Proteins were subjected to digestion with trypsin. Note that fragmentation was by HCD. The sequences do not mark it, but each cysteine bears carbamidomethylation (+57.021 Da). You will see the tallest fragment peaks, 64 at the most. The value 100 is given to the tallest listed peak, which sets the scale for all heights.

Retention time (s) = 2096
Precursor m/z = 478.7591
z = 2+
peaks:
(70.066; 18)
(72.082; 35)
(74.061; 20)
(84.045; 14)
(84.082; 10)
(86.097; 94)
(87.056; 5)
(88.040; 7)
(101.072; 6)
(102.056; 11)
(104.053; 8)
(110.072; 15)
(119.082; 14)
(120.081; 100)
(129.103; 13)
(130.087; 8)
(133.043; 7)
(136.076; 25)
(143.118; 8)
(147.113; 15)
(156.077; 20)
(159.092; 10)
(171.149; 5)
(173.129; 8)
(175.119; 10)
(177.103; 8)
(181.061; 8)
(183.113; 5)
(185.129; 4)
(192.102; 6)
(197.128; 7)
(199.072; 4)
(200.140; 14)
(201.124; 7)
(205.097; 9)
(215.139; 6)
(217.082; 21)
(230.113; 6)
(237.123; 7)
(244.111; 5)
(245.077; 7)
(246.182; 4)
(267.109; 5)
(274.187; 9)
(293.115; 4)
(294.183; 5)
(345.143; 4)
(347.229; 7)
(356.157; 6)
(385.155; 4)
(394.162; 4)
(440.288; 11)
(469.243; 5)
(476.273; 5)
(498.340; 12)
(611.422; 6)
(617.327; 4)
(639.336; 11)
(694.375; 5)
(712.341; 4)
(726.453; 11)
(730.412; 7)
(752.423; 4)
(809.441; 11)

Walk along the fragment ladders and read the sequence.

Precursor record: m/z 478.7591 | charge 2+ | neutral mass 955.504 Da.

Reading the y ions from the C-terminus, with water plus a proton (19.018) as the start:
y1 147.113: +128.095 = K
y2 246.182: +99.069 = V
y3 347.229: +101.047 = T
y4 476.273: +129.044 = E
y5 639.336: +163.063 = Y
y6 752.423: +113.087 = L/I
y7 809.441: +57.018 = G
Gap from the last y ion to MH+: 147.07 = F

Assigned peptide FGIYETVK, theoretical mass 955.501 Da. The masses do not tell L from I, so that choice is not read from the ladders.

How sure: 99%
Annotation: 147.11 -> y(1) | 246.18 -> y(2) | 347.23 -> y(3) | 476.27 -> y(4) | 639.34 -> y(5) | 752.42 -> y(6) | 809.44 -> y(7) | 205.10 -> b(2) | 129.10 -> y(1)-H2O | 130.09 -> y(1)-NH3 | 177.10 -> a(2) | 173.13 -> internal-TV-CO | 183.11 -> internal-TV-H2O | 201.12 -> internal-TV | 293.12 -> internal-YE | 394.16 -> internal-YET | 72.08 -> imm(V) | 74.06 -> imm(T) | 84.05 -> imm(E-H2O) | 84.08 -> imm(K-NH3) | 86.10 -> imm(L/I) | 102.06 -> imm(E) | 120.08 -> imm(F) | 136.08 -> imm(Y)